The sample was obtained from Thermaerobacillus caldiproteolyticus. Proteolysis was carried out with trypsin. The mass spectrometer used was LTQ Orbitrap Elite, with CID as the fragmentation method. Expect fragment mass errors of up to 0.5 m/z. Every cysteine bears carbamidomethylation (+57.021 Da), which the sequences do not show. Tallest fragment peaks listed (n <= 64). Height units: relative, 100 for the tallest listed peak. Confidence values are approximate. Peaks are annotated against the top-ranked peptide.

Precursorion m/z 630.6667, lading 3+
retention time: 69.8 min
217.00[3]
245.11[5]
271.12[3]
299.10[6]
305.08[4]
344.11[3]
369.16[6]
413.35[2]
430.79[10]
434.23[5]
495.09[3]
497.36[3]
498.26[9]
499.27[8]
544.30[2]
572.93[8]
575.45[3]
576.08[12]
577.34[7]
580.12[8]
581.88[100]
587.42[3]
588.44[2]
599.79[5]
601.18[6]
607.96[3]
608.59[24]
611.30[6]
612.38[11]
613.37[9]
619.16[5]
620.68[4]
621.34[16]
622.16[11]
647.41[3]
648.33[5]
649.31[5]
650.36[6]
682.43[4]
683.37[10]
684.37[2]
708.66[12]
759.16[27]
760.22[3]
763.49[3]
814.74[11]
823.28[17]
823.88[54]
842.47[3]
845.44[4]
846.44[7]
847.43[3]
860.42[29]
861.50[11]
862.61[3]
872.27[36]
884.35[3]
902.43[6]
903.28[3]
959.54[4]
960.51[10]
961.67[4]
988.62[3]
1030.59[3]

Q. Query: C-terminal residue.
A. The residue is lysine (K).

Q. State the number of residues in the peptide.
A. It contains 18 residues.

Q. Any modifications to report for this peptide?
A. No reportable modification.

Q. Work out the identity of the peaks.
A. 305.08: y3 +GTK | 434.23: y4 +E | 650.36: y6 +SE | 763.49: y7 +I | 860.42: y8 +P | 430.79: y8++ | 988.62: y9 +K | 708.66: y14++ | 759.16: y15++ +T | 823.88: y16++ +E | 581.88: y17+++ +P | 245.11: b2 +FP | 619.16: b6 | 902.43: b9 +IGI | 1030.59: b10 +K | 621.34: b12++ +PI | 842.47: y8-H2O | 544.30: b5-H2O | 872.27: y17++ or b17++ | 861.50: y8 iso1 | 903.28: b9 iso1

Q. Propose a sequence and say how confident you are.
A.
1. FPETSGIGIKPISEEGTK, probability 0.99

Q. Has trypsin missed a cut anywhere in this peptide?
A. No missed cleavages.

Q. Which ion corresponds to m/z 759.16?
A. For m/z 759.16, the assignment is y15++: the last 15 residues (TSGIGIKPISEEGTK), charge 2+.

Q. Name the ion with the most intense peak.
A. Assignment for m/z 581.88: y17+++, i.e. the last 17 residues (PETSGIGIKPISEEGTK), charge 3+.

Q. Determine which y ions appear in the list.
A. y3, y4, y6, y7, y8, y9, y14, y15, y16 and y17.